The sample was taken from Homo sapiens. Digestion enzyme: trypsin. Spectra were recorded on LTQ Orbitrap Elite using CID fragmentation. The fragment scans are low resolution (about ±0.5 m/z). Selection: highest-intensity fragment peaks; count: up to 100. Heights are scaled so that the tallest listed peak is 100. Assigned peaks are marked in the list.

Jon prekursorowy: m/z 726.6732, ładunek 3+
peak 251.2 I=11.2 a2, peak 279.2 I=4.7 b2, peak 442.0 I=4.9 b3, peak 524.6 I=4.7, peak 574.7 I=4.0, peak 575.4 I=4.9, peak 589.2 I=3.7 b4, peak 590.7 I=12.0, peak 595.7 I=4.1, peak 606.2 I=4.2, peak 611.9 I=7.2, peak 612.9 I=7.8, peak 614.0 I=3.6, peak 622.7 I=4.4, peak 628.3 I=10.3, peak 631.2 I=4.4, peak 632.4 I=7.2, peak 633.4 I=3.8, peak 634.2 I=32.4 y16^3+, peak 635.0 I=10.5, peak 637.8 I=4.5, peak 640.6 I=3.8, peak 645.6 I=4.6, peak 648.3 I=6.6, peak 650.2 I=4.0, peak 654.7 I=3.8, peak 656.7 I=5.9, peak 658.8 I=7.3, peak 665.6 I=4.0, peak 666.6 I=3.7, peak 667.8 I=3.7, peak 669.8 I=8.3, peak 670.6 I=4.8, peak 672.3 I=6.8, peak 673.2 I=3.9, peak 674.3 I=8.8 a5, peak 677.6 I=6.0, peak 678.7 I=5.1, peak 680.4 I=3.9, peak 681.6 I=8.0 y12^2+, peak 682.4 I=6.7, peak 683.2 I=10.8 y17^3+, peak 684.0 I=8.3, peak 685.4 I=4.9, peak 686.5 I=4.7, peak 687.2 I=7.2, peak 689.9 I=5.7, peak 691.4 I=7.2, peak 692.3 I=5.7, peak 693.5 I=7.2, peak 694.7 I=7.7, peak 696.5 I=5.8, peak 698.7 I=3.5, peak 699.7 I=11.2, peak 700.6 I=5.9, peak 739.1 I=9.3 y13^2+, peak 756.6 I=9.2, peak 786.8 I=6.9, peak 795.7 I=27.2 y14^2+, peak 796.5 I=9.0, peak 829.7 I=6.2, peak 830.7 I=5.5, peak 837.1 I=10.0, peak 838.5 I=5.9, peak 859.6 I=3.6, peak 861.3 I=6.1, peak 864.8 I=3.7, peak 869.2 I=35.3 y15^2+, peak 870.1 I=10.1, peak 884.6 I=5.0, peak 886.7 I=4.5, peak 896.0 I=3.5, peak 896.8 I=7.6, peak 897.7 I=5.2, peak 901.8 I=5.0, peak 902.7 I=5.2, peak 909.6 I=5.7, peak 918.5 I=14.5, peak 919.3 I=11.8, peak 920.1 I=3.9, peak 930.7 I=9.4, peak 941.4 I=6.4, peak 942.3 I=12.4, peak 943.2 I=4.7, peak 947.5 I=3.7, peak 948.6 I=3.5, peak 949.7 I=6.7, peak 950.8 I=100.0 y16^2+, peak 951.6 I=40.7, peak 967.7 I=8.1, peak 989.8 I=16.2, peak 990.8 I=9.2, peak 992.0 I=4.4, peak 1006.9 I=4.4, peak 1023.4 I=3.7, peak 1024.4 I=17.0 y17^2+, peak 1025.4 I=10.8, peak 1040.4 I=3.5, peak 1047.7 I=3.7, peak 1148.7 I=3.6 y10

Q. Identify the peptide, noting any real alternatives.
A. MFYM[Oxidation]LNTLTSNM[Oxidation]SQLHSK - 0.98

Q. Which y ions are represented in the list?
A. y10, y12, y13, y14, y15, y16 and y17.

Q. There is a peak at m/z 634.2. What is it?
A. That's y16^3+ at m/z 634.2, in other words the last 16 residues (YMLNTLTSNMSQLHSK), charge 3+.

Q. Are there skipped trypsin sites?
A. No missed cleavages.

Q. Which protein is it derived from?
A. BEN domain-containing protein 3 (BEND3, Q5T5X7), residues 199 to 216.